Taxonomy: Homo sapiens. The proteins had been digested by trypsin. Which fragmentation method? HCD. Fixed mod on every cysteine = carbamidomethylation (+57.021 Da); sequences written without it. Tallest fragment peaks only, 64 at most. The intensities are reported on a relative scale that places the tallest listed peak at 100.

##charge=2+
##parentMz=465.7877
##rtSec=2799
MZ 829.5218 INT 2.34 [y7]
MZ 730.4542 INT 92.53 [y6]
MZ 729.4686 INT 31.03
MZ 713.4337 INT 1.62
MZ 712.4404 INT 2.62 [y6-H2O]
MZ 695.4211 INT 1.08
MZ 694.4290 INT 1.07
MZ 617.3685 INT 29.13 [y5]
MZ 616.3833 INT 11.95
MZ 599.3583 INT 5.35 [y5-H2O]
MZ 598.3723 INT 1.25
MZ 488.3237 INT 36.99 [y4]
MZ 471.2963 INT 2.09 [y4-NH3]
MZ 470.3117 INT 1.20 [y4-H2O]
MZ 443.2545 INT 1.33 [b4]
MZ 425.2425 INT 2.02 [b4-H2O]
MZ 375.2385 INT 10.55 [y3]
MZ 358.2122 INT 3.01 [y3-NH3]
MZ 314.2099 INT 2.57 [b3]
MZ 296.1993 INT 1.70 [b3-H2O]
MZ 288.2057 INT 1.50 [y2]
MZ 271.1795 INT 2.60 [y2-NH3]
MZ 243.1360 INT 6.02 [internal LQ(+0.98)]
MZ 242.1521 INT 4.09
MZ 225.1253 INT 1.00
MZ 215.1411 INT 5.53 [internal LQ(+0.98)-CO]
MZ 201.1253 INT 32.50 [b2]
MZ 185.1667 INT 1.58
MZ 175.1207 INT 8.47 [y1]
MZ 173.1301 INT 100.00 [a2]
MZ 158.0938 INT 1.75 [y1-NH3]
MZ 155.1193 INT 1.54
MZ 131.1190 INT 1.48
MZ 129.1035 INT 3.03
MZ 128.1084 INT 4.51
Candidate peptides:
1. TVLQ(+0.98)LSLR	confident
Monoisotopic mass: 929.5546 Da | Precursor error: +6.7 ppm | From protein: Serine/threonine-protein kinase VRK1 (VRK1, Q99986) | Location: 153-160